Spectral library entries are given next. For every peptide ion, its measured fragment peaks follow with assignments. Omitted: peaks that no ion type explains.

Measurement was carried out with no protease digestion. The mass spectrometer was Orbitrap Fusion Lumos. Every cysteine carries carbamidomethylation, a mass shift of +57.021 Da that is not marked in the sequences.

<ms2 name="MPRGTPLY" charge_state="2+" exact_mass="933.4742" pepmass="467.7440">
<ms2>
<pt mass="104.053" height="51" label="M immonium"/>
<pt mass="136.075" height="200" label="Y immonium"/>
<pt mass="182.081" height="330" label="y1"/>
<pt mass="412.230" height="56" label="int PRGT"/>
<pt mass="509.279" height="160" label="int PRGTP"/>
<pt mass="515.275" height="65" label="a5"/>
<pt mass="525.258" height="85" label="b5-H2O"/>
<pt mass="543.269" height="434" label="b5"/>
<pt mass="612.331" height="193" label="a6"/>
<pt mass="622.309" height="125" label="b6-H2O"/>
<pt mass="622.365" height="102" label="int PRGTPL"/>
<pt mass="640.327" height="237" label="b6"/>
<pt mass="725.411" height="1000" label="a7"/>
<pt mass="753.405" height="678" label="b7"/>
<pt mass="803.437" height="157" label="y7"/>
</ms2>
</ms2>
Conf.: 99%

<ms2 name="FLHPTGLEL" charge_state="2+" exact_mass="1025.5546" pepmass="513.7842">
<ms2>
<pt mass="102.054" height="158" label="E immonium"/>
<pt mass="110.071" height="139" label="H immonium"/>
<pt mass="120.081" height="115" label="F immonium"/>
<pt mass="132.102" height="511" label="y1"/>
<pt mass="233.164" height="41" label="a2"/>
<pt mass="235.118" height="66" label="int HP"/>
<pt mass="243.133" height="474" label="y2-H2O"/>
<pt mass="261.144" height="38" label="y2"/>
<pt mass="369.212" height="57" label="int PTGL"/>
<pt mass="380.207" height="42" label="b3-H2O"/>
<pt mass="398.217" height="672" label="b3"/>
<pt mass="498.254" height="140" label="int PTGLE"/>
<pt mass="596.316" height="36" label="b5"/>
<pt mass="653.339" height="401" label="b6"/>
<pt mass="738.428" height="620" label="a7"/>
<pt mass="748.407" height="96" label="b7-H2O"/>
<pt mass="766.422" height="1000" label="b7"/>
<pt mass="867.471" height="186" label="a8"/>
<pt mass="877.453" height="70" label="b8-H2O"/>
<pt mass="895.465" height="849" label="b8"/>
</ms2>
</ms2>
Conf.: 99%

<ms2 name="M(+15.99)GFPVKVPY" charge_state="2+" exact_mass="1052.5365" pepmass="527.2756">
<ms2>
<pt mass="120.080" height="191" label="F immonium"/>
<pt mass="136.075" height="32" label="Y immonium"/>
<pt mass="141.065" height="31" label="b2-CH4SO"/>
<pt mass="169.133" height="36" label="int PV-CO"/>
<pt mass="177.069" height="46" label="a2"/>
<pt mass="182.081" height="38" label="y1"/>
<pt mass="197.128" height="58" label="int PV"/>
<pt mass="205.064" height="298" label="b2"/>
<pt mass="279.133" height="1000" label="y2"/>
<pt mass="288.133" height="209" label="b3-CH4SO"/>
<pt mass="324.136" height="73" label="a3"/>
<pt mass="325.222" height="324" label="int PVK"/>
<pt mass="334.120" height="34" label="b3-H2O"/>
<pt mass="352.131" height="620" label="b3"/>
<pt mass="378.202" height="71" label="y3"/>
<pt mass="424.290" height="761" label="int PVKV"/>
<pt mass="506.297" height="49" label="y4"/>
<pt mass="521.343" height="26" label="int PVKVP"/>
<pt mass="548.252" height="87" label="b5"/>
<pt mass="676.346" height="60" label="b6"/>
<pt mass="702.416" height="445" label="y6"/>
<pt mass="711.417" height="196" label="b7-CH4SO"/>
<pt mass="747.421" height="97" label="a7"/>
<pt mass="757.404" height="144" label="b7-H2O"/>
<pt mass="775.415" height="482" label="b7"/>
<pt mass="808.466" height="44" label="b8-CH4SO"/>
<pt mass="849.482" height="66" label="y7"/>
</ms2>
</ms2>
Conf.: 99%